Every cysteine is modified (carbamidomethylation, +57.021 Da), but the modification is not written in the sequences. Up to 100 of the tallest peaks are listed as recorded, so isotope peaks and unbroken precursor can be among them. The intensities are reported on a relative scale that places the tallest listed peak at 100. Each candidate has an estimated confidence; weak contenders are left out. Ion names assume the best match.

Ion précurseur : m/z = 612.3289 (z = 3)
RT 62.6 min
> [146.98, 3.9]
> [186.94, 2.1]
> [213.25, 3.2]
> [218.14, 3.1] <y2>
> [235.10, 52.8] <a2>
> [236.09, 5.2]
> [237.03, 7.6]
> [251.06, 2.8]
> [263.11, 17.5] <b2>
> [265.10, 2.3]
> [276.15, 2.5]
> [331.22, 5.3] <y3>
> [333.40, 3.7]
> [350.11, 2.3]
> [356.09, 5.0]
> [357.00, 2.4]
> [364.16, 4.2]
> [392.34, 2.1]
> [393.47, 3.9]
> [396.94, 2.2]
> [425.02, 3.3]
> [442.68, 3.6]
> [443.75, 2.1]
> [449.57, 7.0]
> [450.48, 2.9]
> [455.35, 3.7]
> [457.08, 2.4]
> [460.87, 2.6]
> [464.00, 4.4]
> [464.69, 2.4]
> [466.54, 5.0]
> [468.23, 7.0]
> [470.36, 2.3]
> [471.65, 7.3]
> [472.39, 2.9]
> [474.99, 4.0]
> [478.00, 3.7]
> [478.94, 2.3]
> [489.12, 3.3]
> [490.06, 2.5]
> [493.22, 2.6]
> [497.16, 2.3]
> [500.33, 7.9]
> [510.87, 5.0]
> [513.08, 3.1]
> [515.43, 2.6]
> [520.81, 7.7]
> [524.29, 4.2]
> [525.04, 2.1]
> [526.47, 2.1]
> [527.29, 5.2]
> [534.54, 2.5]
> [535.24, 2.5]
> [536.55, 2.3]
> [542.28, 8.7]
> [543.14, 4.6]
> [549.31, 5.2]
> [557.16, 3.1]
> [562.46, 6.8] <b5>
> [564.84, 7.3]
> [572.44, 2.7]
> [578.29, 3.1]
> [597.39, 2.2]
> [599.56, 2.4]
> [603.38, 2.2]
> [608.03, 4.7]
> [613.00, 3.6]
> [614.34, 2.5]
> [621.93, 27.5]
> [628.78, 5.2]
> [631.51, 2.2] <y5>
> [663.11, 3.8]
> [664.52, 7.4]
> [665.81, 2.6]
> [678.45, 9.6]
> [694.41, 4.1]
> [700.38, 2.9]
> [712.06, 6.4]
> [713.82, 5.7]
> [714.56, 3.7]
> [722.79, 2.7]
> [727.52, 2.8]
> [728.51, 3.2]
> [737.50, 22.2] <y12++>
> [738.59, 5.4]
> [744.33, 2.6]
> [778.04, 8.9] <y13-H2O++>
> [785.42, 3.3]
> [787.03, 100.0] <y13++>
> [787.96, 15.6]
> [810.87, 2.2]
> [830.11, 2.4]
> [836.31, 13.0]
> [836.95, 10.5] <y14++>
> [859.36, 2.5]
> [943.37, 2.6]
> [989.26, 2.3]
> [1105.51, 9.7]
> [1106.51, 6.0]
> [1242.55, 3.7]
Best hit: YVVSLREDELYHIAK
Assignment confidence: 0.99
Other candidates: nothing close
Modified residues: none | Theoretical neutral mass: 1833.9625 Da | Precursor mass error: +1.3 ppm | Explained intensity: 37% | Bond coverage: 7 of 14

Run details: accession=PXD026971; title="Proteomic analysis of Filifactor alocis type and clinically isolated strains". In terms of species, the sample is from Filifactor alocis. Sample details: material: cells; medium: fastidious anaerobe agar; time: 3 days; extract: tryptic digest (PreOmics iST). Digestion was done with trypsin. Instrument: Orbitrap Fusion, HCD. Low-resolution MS/MS; allow 0.5 m/z on fragment masses.